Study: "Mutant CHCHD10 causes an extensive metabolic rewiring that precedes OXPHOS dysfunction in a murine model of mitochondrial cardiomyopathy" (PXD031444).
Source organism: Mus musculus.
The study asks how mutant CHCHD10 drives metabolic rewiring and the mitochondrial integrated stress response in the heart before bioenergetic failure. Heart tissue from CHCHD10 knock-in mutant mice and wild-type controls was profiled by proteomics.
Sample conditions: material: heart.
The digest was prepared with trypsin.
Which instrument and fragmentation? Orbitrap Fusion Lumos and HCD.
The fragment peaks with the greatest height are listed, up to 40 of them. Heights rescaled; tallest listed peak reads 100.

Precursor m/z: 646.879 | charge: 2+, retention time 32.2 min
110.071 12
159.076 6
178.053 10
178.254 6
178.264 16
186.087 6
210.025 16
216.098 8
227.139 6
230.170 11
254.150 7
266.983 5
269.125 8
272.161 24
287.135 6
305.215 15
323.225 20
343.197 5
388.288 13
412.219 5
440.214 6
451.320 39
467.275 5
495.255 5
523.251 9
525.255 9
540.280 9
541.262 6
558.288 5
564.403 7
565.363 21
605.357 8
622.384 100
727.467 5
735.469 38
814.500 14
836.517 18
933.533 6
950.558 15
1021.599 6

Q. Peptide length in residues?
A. A total of 10 residues.

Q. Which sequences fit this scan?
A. TGIANTLGNK(+304.21) (very strong, 99%)

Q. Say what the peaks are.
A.
b2	159.076
internal AN	186.087
internal NT	216.098
b3-18	254.150
internal ANT-18	269.125
b3	272.161
internal ANT	287.135
intact tag	305.215
b4	343.197
b5-17	440.214
y1	451.320
y6-17^2	467.275
b6-18	540.280
b6-17	541.262
b6	558.288
y2	565.363
y3-17	605.357
y3	622.384
y4	735.469
y5	836.517
y6-17	933.533
y6	950.558
y7	1021.599